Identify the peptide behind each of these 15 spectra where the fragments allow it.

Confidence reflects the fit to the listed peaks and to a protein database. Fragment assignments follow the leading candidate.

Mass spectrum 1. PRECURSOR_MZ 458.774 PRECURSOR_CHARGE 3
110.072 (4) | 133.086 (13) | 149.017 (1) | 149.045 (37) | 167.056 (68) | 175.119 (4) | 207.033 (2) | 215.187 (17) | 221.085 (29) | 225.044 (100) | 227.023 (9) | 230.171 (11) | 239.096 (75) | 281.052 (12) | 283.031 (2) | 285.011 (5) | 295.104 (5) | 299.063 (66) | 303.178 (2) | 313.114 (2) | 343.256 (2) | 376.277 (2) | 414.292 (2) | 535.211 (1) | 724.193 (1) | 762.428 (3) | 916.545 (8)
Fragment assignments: -
Rank 1: not identified

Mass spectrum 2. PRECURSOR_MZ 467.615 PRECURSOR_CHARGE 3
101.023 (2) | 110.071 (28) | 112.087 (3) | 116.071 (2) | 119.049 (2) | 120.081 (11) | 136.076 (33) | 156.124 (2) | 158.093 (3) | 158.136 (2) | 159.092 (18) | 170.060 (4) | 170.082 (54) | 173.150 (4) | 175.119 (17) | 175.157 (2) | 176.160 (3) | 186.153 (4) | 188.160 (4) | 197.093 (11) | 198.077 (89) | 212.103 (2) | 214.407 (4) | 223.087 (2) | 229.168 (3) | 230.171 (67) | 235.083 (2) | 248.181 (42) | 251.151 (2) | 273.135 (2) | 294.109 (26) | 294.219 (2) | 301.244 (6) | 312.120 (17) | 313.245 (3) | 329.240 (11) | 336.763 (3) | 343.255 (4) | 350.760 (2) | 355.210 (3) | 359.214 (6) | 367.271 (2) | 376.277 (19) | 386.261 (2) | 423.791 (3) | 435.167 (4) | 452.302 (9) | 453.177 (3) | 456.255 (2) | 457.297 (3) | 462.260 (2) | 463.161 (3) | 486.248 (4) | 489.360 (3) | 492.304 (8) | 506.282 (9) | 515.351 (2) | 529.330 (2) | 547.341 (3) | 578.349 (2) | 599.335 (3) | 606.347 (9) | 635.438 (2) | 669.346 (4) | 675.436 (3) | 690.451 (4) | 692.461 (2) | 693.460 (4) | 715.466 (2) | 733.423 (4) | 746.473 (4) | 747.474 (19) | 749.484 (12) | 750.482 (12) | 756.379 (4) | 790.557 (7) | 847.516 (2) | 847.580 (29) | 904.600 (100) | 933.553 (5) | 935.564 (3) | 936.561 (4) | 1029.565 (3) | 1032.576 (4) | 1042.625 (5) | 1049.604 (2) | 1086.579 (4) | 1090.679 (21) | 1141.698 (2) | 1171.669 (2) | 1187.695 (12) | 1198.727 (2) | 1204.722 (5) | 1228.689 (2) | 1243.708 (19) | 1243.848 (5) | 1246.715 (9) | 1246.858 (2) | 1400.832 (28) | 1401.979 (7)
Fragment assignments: 112.09 (R-NH3 immonium), 120.08 (F immonium), 136.08 (Y immonium), 158.09 (y(1)-NH3), 175.12 (y(1)), 230.17 (intact tag), 359.21 (b(1)), 506.28 (b(2)), 515.35 (y(2)-NH3), 669.35 (b(3)), 715.47 (y(4)-NH3), 756.38 (b(4)), 1042.63 (y(6)), 1400.83 (prec)
Rank 1: [TMT6plex]-EFYSLK[TMT6plex]R
Confidence: low

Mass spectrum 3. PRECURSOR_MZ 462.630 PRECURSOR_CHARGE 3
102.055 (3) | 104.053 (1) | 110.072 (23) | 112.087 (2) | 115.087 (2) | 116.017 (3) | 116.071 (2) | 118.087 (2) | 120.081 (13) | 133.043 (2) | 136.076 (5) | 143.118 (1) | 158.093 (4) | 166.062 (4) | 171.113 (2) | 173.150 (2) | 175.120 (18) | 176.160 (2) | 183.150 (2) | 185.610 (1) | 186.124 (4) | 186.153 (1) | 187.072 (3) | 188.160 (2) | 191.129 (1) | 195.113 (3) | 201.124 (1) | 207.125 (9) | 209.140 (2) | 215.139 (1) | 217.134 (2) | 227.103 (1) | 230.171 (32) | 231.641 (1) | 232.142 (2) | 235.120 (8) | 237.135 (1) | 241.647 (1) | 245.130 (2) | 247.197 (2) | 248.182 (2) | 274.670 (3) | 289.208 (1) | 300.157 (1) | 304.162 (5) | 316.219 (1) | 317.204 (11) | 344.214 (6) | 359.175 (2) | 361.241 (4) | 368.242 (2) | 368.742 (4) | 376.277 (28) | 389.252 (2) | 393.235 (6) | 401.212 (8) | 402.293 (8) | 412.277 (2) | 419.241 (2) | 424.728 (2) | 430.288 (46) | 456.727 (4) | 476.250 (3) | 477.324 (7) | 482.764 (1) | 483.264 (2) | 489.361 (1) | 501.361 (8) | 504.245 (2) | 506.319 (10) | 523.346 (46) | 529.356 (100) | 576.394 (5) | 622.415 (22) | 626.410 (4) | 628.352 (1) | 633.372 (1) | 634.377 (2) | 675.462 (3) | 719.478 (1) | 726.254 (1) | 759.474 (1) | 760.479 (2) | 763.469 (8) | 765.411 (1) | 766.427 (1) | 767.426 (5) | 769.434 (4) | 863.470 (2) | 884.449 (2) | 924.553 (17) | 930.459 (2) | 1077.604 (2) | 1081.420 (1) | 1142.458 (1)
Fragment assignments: -
Rank 1: no reliable match

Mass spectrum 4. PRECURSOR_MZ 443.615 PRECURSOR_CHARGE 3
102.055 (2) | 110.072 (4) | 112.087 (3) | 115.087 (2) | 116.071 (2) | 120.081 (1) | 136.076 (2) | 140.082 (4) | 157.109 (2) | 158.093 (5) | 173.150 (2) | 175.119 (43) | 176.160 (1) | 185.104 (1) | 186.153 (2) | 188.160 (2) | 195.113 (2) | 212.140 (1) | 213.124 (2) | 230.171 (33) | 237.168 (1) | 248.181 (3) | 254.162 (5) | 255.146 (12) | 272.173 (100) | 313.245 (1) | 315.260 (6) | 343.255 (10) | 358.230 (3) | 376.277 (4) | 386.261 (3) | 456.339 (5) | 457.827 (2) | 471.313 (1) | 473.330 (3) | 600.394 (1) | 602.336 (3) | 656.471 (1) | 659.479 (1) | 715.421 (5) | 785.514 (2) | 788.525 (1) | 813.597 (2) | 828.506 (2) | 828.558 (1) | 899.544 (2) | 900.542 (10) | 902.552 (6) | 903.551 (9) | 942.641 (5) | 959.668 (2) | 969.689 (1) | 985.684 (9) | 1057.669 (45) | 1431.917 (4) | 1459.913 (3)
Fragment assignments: 102.06 (E immonium), 112.09 (R-NH3 immonium), 157.11 (y(1)-H2O), 158.09 (y(1)-NH3), 175.12 (y(1)), 230.17 (intact tag), 254.16 (y(2)-H2O), 255.15 (y(2)-NH3), 272.17 (y(2)), 315.26 (a(1)), 343.26 (b(1)), 456.34 (b(2)), 600.39 (int IK[TMT6plex]E), 602.34 (int K[TMT6plex]ED), 715.42 (int IK[TMT6plex]ED), 813.60 (b(3)), 942.64 (b(4)), 1057.67 (b(5))
Rank 1: [TMT6plex]-IIK[TMT6plex]EDPR
Confidence: high
Monoisotopic mass: 1327.8229 Da | Taxon: Homo sapiens

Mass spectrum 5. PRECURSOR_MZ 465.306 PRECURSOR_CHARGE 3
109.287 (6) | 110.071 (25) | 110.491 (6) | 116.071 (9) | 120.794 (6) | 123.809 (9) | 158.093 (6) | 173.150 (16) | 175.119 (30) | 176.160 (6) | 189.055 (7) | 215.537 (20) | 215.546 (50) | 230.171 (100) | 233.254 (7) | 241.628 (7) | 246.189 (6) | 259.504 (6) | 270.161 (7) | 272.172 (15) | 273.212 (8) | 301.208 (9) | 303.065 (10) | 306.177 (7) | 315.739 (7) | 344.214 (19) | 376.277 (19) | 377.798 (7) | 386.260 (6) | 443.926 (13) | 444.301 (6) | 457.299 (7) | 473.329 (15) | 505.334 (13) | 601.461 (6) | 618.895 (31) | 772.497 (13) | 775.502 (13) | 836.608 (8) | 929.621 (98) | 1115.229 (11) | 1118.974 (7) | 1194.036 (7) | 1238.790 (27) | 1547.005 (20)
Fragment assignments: 110.07 (H immonium), 158.09 (y(1)-NH3), 175.12 (y(1)), 230.17 (intact tag), 270.16 (b(3) 2+), 272.17 (y(2)), 273.21 (a(1)), 301.21 (b(1)), 505.33 (b(5) 2+)
Rank 1: [TMT6plex]-ATHIK[TMT6plex]LPR
Confidence: moderate

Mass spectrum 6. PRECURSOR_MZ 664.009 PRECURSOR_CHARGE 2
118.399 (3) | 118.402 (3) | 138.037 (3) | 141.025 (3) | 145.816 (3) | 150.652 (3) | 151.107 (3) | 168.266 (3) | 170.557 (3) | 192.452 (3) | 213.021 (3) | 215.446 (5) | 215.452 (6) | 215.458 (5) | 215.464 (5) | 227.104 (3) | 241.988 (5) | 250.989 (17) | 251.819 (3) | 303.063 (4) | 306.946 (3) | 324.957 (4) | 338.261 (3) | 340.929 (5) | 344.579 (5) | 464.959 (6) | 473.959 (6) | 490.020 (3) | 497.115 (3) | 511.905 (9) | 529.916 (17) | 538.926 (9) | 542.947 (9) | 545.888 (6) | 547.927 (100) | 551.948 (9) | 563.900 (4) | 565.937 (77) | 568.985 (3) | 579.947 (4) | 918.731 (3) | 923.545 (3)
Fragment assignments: -
Rank 1: unassigned

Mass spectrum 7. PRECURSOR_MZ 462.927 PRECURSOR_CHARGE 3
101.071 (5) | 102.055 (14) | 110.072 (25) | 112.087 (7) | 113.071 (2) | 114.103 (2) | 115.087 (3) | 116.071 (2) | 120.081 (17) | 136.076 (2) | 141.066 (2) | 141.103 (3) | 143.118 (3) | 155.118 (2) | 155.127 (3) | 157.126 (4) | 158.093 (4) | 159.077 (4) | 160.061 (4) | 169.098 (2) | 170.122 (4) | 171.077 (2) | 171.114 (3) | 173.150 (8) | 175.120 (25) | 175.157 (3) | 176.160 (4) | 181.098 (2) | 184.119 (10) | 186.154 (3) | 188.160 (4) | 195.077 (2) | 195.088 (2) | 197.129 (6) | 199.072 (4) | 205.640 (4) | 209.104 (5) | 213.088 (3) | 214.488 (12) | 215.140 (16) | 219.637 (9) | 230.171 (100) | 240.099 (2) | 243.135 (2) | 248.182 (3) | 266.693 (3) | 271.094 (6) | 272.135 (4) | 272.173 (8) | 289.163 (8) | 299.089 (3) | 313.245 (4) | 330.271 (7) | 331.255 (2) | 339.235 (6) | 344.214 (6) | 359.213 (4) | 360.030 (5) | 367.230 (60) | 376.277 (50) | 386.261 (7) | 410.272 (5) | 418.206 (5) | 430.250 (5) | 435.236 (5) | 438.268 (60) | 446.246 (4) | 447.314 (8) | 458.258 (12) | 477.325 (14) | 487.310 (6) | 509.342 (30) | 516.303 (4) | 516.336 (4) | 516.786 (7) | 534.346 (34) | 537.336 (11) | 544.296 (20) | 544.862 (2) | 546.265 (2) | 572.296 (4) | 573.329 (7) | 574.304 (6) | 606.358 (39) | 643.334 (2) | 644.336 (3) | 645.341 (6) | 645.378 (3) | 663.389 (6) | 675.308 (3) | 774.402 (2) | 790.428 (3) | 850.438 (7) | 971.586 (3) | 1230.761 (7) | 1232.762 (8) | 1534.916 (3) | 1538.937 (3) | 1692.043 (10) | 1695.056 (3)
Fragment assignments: -
Rank 1: no reliable match

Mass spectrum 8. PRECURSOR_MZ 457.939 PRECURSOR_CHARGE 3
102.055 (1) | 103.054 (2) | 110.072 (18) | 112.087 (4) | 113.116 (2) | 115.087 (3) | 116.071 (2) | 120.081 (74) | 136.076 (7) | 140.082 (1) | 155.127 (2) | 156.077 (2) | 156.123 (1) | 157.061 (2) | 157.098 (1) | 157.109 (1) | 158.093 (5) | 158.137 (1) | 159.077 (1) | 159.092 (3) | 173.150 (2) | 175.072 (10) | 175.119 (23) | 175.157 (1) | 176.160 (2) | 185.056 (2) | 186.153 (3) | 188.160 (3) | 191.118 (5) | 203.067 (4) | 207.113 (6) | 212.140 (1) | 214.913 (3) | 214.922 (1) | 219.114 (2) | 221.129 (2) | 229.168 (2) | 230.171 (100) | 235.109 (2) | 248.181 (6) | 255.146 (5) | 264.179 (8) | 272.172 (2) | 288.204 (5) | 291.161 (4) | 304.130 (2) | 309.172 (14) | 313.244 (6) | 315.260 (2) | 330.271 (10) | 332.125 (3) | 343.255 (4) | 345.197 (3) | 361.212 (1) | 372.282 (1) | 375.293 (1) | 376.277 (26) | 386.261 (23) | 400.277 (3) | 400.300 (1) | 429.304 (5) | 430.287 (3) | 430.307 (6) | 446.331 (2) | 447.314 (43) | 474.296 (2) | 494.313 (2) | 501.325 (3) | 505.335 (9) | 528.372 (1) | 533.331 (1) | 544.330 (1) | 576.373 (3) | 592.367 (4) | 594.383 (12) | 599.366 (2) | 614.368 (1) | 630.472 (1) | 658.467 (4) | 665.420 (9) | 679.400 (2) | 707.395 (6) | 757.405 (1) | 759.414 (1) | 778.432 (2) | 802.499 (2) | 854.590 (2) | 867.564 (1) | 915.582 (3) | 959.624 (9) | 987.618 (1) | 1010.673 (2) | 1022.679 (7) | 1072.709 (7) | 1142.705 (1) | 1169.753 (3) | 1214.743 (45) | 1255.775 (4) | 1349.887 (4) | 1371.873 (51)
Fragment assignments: -
Rank 1: unknown

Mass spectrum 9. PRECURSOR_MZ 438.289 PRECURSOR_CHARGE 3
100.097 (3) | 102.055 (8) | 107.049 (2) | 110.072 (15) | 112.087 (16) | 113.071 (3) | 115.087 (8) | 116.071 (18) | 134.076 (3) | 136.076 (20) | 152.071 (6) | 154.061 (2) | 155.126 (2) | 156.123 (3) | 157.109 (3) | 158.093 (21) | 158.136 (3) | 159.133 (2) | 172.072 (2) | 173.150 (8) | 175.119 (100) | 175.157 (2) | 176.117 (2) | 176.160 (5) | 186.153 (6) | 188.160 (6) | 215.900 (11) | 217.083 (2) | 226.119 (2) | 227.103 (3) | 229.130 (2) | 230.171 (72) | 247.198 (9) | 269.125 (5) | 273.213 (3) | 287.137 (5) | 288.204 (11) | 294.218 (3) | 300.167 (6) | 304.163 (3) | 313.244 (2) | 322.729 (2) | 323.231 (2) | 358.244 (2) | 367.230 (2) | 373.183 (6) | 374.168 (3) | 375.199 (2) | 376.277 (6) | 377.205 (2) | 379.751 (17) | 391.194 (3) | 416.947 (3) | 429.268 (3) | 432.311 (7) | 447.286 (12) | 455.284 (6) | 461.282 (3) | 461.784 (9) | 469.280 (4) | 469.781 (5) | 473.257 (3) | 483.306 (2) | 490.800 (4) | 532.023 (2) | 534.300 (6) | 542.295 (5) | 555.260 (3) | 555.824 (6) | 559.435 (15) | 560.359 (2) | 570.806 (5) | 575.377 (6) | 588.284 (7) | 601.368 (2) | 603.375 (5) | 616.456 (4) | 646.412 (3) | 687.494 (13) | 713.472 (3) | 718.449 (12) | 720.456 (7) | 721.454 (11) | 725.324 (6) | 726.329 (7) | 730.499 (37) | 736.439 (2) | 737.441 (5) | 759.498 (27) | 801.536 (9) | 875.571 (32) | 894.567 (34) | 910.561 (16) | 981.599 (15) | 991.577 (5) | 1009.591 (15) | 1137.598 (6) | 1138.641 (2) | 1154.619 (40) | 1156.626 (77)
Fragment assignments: -
Rank 1: not identified

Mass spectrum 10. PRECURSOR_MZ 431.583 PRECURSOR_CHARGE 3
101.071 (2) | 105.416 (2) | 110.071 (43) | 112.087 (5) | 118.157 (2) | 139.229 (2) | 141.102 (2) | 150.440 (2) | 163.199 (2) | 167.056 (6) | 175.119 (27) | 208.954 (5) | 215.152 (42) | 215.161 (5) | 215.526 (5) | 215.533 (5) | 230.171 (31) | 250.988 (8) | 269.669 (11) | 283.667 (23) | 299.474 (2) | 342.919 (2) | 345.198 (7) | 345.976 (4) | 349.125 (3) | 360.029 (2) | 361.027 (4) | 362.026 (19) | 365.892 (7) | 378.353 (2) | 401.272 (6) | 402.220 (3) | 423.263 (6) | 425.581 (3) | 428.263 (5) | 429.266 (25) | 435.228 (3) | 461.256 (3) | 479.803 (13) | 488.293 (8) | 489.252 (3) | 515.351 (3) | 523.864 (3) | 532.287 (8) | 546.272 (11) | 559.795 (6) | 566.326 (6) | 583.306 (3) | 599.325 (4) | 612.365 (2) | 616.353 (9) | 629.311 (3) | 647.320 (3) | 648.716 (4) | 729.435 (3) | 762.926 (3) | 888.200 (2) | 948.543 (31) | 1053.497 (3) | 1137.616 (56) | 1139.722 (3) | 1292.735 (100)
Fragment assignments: 112.09 (R-NH3 immonium), 175.12 (y(1)), 230.17 (intact tag), 345.20 (b(1)), 402.22 (b(2)), 425.58 (prec-H2O 3+), 461.26 (a(3)), 489.25 (b(3)), 515.35 (y(2)-NH3), 546.27 (b(4)), 629.31 (b(5)-H2O), 647.32 (b(5)), 948.54 (y(7)), 1292.74 (prec)
Rank 1: [TMT6plex]-DGSGTNK[TMT6plex]R
Confidence: high
Monoisotopic mass: 1291.7250 Da | Taxon: Homo sapiens

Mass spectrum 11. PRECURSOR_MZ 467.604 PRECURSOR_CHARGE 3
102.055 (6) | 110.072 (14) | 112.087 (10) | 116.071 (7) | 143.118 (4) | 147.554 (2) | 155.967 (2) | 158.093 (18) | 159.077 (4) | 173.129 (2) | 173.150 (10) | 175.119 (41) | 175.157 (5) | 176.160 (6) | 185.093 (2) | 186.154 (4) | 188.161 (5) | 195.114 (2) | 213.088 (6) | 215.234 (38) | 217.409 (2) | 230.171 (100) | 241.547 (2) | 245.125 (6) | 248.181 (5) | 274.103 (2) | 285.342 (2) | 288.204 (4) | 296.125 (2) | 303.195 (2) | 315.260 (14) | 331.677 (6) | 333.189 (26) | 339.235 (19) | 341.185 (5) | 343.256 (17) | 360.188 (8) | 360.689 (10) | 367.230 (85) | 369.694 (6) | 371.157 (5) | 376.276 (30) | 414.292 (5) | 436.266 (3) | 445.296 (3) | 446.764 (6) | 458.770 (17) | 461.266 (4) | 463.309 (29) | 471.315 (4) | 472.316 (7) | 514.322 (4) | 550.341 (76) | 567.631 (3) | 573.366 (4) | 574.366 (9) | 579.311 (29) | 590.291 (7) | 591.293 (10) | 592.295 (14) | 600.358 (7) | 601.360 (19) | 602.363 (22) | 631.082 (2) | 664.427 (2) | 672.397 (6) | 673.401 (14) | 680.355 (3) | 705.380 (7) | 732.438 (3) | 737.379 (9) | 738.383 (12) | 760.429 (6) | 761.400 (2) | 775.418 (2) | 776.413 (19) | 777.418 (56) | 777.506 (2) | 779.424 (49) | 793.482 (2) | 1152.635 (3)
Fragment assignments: -
Rank 1: unknown

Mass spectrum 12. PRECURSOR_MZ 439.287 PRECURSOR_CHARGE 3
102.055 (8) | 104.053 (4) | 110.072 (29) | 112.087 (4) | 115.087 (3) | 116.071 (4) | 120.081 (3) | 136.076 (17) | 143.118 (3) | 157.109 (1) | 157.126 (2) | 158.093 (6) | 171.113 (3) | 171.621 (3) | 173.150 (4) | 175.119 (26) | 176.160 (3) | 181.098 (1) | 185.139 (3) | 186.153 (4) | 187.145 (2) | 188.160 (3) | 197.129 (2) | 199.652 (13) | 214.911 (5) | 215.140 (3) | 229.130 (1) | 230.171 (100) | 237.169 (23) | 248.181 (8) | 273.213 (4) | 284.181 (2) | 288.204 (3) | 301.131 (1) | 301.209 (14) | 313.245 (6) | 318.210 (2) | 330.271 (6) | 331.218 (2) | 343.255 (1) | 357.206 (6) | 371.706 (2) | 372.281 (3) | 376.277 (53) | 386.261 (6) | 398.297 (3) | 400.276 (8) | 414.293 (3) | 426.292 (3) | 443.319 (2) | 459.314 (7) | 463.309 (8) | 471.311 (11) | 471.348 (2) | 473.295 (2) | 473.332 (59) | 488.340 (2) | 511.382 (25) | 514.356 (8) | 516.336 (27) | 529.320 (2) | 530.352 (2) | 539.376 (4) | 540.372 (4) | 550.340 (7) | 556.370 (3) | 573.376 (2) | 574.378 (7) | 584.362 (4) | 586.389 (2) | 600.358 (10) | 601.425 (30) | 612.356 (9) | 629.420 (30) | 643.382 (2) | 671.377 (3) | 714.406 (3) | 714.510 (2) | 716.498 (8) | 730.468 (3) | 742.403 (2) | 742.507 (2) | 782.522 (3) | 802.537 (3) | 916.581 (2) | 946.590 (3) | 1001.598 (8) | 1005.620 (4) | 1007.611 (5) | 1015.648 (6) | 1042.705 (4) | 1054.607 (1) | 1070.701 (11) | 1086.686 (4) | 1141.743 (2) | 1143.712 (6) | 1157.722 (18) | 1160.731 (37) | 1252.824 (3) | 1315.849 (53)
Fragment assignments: 102.06 (E immonium), 112.09 (R-NH3 immonium), 157.11 (y(1)-H2O), 158.09 (y(1)-NH3), 175.12 (y(1)), 229.13 (y(2)-NH3), 230.17 (intact tag), 273.21 (a(1)), 301.21 (b(1)), 372.28 (a(2)), 400.28 (b(2)), 443.32 (a(3)), 471.31 (b(3)), 586.39 (y(3)-NH3), 600.36 (b(4)), 716.50 (y(4)), 916.58 (y(6)), 1015.65 (y(7)), 1042.71 (a(6)), 1070.70 (b(6)), 1141.74 (b(7)), 1315.85 (prec)
Rank 1: [TMT6plex]-AVAELK[TMT6plex]AR
Confidence: moderate
Also possible: [TMT6plex]-ALDAK[TMT6plex]IAR, very low
More than one sequence is compatible with the scan.

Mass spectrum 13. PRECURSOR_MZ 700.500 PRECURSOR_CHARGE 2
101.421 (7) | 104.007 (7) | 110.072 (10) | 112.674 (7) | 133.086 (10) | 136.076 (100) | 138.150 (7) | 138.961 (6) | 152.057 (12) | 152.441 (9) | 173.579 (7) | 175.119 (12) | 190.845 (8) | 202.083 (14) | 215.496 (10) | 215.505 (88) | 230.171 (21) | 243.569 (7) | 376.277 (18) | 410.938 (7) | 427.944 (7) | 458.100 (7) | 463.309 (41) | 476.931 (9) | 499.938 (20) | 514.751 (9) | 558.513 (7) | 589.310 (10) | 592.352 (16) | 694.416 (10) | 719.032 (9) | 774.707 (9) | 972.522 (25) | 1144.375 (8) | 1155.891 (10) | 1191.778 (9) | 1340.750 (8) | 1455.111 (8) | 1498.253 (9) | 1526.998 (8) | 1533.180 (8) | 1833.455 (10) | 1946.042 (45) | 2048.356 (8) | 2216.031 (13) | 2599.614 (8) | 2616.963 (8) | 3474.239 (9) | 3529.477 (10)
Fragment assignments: -
Rank 1: unidentified

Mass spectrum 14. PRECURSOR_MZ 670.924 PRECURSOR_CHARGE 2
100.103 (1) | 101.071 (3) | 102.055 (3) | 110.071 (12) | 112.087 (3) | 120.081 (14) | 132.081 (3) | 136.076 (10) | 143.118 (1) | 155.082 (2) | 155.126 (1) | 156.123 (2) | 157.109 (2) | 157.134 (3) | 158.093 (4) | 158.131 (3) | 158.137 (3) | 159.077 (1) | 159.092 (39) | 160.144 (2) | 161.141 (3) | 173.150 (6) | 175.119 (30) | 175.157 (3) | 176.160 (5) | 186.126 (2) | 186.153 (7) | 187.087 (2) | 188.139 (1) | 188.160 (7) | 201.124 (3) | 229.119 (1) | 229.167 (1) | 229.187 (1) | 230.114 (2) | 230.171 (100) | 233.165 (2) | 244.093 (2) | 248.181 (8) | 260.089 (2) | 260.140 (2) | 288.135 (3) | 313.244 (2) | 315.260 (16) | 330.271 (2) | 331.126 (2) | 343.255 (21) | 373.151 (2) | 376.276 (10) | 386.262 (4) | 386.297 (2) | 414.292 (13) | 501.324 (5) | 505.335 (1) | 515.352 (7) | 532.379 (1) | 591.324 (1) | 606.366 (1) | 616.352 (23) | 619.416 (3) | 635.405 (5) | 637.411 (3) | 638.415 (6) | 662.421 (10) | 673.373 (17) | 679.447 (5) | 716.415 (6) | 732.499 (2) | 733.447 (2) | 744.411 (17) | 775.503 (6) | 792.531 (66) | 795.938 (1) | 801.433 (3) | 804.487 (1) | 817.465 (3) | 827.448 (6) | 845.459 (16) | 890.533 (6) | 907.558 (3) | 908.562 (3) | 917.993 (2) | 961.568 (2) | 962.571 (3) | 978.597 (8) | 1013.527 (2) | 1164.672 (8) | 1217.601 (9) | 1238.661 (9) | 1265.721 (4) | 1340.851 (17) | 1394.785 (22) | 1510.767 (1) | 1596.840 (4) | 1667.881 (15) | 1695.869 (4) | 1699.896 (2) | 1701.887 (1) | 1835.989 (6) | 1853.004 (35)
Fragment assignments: -
Rank 1: no peptide assigned

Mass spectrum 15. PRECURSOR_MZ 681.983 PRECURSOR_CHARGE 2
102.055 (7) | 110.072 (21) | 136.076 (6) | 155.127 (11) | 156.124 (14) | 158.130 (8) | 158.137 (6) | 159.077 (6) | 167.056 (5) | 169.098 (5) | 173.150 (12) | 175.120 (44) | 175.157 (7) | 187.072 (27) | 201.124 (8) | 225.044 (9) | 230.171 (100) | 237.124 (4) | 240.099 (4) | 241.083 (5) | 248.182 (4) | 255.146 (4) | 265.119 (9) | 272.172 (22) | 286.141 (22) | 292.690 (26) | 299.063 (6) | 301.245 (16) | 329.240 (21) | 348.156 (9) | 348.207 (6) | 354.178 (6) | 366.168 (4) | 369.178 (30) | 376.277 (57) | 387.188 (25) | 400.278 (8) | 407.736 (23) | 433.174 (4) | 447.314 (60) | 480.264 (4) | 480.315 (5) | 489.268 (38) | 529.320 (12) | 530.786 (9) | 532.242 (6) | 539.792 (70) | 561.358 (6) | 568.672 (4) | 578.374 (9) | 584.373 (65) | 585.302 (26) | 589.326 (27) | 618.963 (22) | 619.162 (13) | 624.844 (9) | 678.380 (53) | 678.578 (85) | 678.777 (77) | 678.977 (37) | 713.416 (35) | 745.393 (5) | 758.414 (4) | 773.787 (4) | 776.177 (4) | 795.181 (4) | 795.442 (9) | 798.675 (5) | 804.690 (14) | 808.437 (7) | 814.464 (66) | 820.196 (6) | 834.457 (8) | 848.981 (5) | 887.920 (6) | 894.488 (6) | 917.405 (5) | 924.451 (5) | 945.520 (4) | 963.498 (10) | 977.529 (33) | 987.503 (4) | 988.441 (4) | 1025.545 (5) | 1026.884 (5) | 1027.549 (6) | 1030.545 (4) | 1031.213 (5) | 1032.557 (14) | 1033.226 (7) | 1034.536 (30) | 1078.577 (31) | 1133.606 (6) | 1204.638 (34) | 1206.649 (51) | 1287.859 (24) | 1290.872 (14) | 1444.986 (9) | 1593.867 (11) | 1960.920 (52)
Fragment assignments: -
Rank 1: not identified

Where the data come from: The material is from Homo sapiens. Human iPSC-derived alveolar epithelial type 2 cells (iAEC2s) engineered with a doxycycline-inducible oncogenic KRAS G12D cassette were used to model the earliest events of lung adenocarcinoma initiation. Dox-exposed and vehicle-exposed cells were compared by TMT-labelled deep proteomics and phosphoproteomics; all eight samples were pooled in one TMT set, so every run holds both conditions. Digestion: trypsin. Acquisition was done on Q Exactive HF-X. Where isotope peaks gave a fragment's charge, it was converted to its singly charged m/z.